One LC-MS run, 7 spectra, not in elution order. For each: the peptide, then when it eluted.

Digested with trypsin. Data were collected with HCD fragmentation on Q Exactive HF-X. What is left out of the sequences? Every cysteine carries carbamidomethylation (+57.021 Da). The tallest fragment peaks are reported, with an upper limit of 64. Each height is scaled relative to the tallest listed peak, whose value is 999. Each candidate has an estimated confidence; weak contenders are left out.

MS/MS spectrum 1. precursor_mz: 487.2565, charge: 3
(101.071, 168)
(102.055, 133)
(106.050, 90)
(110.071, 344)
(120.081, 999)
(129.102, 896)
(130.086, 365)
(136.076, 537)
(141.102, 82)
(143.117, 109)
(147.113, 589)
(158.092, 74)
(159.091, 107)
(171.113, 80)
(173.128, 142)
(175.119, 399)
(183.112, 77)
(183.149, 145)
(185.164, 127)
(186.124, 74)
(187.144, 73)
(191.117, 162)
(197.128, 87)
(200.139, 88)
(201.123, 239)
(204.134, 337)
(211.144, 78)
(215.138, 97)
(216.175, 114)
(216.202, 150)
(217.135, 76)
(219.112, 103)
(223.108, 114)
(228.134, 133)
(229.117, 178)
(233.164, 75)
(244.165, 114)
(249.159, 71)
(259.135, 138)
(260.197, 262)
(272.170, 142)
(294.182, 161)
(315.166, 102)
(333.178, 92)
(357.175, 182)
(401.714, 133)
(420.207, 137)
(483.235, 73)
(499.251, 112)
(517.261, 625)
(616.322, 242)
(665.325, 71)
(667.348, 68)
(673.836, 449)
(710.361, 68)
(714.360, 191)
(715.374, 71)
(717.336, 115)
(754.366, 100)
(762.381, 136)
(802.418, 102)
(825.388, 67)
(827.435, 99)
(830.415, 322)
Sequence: LN(deam)NRPAYLPSEGK [probable, 95%]
Marked peaks: 129.10 y1-H2O | 517.26 y5 | 147.11 y1 | 136.08 Imm-Y | 673.84 y12++ | 130.09 y1-NH3 | 204.13 y2 | 830.42 b7 | 616.32 y11++ | 201.12 a2 | 229.12 b2 | 259.14 y5++ | 420.21 y4 | 102.06 Imm-E | 499.25 y5-H2O | 802.42 a7 | 315.17 a3 | 333.18 y3 | 186.12 y2-H2O | 665.33 y12-NH3++ | 667.35 b6
RT: 40.8 min

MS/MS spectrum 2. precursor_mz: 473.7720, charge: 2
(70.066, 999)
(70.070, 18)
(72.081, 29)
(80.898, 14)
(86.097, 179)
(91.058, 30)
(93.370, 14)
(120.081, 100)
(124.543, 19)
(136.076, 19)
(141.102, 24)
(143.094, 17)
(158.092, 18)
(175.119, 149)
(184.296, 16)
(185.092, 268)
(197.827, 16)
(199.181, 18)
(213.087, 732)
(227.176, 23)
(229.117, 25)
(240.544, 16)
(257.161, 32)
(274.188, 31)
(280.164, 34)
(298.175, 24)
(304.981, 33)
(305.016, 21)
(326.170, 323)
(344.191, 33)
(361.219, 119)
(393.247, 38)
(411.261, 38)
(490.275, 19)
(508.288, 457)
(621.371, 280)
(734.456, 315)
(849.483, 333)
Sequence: PDLLFSVR [secure, 99%]
Marked peaks: 70.07 Imm-P | 213.09 b2 | 508.29 y4 | 849.48 y7 | 326.17 b3 | 734.46 y6 | 621.37 y5 | 185.09 a2 | 86.10 Imm-L/I | 175.12 y1 | 361.22 y3 | 120.08 Imm-F | 344.19 y3-NH3 | 257.16 y2-NH3 | 274.19 y2 | 72.08 Imm-V | 229.12 internal DL | 298.18 a3 | 227.18 internal LL | 490.28 y4-H2O | 158.09 y1-NH3 | 199.18 internal LL-CO
RT: 96.1 min

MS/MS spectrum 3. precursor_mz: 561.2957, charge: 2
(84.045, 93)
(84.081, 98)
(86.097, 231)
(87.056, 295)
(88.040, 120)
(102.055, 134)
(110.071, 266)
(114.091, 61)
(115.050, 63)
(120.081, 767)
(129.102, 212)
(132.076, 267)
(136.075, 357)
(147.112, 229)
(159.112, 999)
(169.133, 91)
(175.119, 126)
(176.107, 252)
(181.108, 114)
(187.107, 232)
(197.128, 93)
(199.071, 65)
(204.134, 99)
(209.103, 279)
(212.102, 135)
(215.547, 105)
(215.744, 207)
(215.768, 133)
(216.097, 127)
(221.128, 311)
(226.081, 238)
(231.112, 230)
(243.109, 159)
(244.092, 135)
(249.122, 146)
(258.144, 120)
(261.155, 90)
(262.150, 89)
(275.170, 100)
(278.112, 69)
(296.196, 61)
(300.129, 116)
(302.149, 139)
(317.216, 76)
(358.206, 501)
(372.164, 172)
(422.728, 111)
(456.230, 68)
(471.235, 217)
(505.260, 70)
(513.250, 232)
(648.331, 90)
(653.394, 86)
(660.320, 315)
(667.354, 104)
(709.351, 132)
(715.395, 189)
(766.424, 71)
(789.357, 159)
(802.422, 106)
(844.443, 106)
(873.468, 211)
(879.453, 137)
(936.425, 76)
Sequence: FTASPIQETK [secure, 99%]
Marked peaks: 120.08 Imm-F | 358.21 y6++ | 221.13 a2 | 86.10 Imm-L/I | 231.11 b2-H2O | 147.11 y1 | 129.10 y1-H2O | 873.47 y8 | 715.40 y6 | 249.12 b2 | 302.15 b3-H2O | 102.06 Imm-E | 802.42 y7 | 84.08 Imm-K-NH3 | 84.05 Imm-E-H2O | 505.26 y4
RT: 40.8 min

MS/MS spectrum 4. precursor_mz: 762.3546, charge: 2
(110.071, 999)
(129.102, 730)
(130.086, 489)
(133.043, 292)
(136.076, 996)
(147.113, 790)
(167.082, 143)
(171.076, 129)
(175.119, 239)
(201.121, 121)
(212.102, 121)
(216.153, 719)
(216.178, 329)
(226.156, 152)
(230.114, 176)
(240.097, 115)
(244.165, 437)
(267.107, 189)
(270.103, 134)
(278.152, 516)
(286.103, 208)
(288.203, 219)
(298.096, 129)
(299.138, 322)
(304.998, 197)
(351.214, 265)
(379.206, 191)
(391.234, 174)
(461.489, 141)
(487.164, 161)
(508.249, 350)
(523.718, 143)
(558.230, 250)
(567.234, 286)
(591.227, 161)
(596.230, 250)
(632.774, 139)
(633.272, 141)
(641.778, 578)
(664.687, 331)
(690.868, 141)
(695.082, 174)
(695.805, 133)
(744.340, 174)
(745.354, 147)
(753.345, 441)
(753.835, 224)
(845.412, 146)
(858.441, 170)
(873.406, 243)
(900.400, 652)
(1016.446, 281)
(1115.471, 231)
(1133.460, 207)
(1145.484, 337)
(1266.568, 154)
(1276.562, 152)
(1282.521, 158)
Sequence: AGIHETCYNSIMK [secure, 99%]
Marked peaks: 110.07 Imm-H | 136.08 Imm-Y | 147.11 y1 | 129.10 y1-H2O | 641.78 y10++ | 278.15 y2 | 130.09 y1-NH3 | 753.35 p-H2O++ | 508.25 b5 | 1145.48 y9 | 133.04 Imm-C(cam) | 567.23 b10++ | 1016.45 y8 | 351.21 a4 | 558.23 b10-H2O++ | 753.84 p-NH3++ | 1133.46 b10 | 379.21 b4 | 267.11 internal HE | 391.23 y3 | 523.72 b9++ | 633.27 y10-H2O++ M+1 | 632.77 y10-H2O++ | 201.12 internal SI
RT: 43.5 min

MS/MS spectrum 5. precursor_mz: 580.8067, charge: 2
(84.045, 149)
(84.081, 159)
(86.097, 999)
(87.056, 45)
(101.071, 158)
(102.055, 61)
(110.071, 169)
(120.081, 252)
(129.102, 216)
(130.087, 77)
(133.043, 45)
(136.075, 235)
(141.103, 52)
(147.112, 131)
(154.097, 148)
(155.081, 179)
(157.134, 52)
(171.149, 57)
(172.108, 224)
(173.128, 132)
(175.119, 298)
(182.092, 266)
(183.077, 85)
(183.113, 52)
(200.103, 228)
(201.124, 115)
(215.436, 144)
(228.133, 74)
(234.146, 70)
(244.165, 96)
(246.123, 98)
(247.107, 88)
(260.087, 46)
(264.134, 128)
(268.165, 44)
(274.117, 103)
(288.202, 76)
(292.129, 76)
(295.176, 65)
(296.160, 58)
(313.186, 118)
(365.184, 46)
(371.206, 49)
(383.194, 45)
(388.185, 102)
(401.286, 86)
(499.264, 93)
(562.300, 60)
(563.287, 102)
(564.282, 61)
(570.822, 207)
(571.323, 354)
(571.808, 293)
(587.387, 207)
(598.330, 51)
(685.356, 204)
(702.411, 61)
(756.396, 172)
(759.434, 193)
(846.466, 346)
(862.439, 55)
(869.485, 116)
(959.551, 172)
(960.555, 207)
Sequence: QYLASVAGHSK [secure, 99%]
Marked peaks: 86.10 Imm-L/I | 571.81 p-H2O++ | 136.08 Imm-Y | 129.10 y1-H2O | 685.36 y7 | 756.40 y8 | 110.07 Imm-H | 84.08 Imm-K-NH3 | 101.07 a1 | 84.05 Imm-Q-NH3 | 147.11 y1 | 264.13 a2 | 869.49 y9 | 274.12 b2-H2O | 388.19 b3-NH3 | 563.29 b5 | 499.26 y5 | 130.09 y1-NH3 | 292.13 b2 | 228.13 internal VAG | 234.15 y2 | 598.33 y6 | 371.21 y3
RT: 51.8 min

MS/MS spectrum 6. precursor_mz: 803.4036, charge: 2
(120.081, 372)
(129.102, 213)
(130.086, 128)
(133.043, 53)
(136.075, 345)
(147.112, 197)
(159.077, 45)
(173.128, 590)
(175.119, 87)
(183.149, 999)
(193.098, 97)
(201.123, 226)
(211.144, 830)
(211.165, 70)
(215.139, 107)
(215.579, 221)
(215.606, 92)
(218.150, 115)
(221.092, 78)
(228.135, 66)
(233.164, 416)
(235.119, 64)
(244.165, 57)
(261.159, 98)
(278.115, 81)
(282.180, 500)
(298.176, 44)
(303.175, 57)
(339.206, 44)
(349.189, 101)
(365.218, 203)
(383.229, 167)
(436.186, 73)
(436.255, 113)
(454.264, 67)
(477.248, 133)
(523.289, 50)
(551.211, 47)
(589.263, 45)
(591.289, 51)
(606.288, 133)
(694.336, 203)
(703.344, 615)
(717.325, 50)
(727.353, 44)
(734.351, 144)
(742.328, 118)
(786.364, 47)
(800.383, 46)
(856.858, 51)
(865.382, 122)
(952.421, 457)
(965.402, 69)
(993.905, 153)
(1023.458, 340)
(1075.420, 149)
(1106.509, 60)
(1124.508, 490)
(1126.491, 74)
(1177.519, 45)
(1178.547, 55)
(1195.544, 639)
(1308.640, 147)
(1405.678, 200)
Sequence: TVPLATASMQEQMAK [secure, 99%]
Marked peaks: 183.15 internal PL-CO | 211.14 internal PL | 1195.54 y11 | 703.34 y13++ | 173.13 a2 | 282.18 internal PLA | 1124.51 y10 | 952.42 y8 | 1023.46 y9 | 201.12 b2 | 129.10 y1-H2O | 694.34 y13-H2O++ | 1405.68 y13 | 147.11 y1 | 383.23 internal PLAT | 734.35 y6 | 477.25 y4 | 606.29 y5 | 130.09 y1-NH3 | 865.38 y7 | 218.15 y2 | 349.19 y3 | 454.26 internal PLATA | 717.33 y6-NH3 | 589.26 y5-NH3 | 159.08 internal AS | 298.18 b3
RT: 55.5 min

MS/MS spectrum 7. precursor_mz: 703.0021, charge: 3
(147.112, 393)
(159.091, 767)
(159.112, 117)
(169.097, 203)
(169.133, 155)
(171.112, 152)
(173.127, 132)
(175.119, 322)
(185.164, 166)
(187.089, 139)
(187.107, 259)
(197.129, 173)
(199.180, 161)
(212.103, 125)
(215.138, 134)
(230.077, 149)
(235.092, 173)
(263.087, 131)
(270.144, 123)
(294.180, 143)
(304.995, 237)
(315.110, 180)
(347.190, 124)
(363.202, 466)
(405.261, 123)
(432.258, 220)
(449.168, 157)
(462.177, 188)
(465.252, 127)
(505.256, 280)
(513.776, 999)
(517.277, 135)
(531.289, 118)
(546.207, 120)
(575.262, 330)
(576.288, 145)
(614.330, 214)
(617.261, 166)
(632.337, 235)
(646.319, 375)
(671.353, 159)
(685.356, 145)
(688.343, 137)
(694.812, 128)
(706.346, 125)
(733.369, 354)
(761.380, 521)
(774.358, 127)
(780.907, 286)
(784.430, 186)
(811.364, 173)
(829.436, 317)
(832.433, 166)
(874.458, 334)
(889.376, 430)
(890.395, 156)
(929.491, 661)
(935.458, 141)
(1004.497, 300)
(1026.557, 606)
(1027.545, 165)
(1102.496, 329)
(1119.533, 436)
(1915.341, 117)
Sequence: PGCFIAGADVNMLNAAGTAEK [secure, 99%]
Marked peaks: 761.38 y8 | 1119.53 y11 | 889.38 b9 | 147.11 y1 | 874.46 y9 | 575.26 b5 | 1102.50 b11 | 505.26 y5 | 462.18 b4 | 315.11 b3 | 576.29 y6 | 774.36 b8 | 347.19 y3
RT: 73.2 min